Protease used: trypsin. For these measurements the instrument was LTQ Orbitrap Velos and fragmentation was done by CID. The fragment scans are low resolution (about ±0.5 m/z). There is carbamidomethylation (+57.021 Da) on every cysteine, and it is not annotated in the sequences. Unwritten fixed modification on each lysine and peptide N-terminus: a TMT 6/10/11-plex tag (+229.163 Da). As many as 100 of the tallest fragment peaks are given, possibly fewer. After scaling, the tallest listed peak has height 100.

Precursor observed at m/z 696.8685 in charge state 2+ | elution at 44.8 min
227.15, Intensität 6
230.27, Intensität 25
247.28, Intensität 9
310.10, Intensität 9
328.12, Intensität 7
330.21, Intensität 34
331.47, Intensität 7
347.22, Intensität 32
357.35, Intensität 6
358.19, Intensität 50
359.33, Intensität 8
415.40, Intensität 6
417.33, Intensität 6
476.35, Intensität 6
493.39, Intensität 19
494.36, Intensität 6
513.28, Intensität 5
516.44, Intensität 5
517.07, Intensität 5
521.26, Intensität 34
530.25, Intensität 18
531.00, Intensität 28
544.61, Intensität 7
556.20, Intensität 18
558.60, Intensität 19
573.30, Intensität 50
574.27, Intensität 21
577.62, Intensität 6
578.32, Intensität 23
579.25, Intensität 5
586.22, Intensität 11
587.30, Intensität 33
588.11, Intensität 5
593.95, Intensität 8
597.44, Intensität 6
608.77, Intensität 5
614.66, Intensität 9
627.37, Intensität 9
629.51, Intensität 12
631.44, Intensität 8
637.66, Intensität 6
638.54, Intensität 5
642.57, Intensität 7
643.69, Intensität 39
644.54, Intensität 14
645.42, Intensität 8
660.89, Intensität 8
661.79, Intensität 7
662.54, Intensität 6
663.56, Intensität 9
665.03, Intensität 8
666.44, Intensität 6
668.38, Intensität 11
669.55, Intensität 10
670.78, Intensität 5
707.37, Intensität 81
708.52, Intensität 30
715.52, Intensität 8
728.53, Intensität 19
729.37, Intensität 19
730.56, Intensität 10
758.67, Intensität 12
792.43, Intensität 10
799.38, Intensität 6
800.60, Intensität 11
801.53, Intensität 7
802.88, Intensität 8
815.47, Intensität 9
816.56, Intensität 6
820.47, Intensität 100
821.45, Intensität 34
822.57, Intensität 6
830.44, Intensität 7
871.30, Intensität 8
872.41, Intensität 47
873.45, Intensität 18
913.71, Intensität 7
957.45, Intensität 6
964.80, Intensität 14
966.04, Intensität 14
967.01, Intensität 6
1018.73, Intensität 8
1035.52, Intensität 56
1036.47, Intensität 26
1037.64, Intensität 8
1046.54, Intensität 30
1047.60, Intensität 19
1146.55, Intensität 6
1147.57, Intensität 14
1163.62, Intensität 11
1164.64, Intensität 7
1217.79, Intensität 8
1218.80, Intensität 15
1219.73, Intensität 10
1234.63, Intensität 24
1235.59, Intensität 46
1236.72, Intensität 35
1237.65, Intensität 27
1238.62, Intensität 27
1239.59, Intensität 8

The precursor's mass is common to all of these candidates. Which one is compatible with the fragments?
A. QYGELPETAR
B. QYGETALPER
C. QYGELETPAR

Choice A (QYGELPETAR). The b and y ion matches total 14 for A, 8 for B and 11 for C.

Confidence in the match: 0.99
Interpreted peaks: [(330.21, "a1"), (347.22, "y3"), (358.19, "b1"), (359.33, "b1 13C"), (476.35, "y4"), (493.39, "a2"), (521.26, "b2"), (573.30, "y5"), (574.27, "y5 13C"), (578.32, "b3"), (579.25, "b3 13C"), (668.38, "y6-18"), (707.37, "b4"), (708.52, "b4 13C"), (792.43, "a5"), (815.47, "y7"), (816.56, "y7 13C"), (820.47, "b5"), (821.45, "b5 13C"), (872.41, "y8"), (873.45, "y8 13C"), (1035.52, "y9"), (1036.47, "y9 13C"), (1046.54, "b7"), (1047.60, "b7 13C"), (1147.57, "b8")]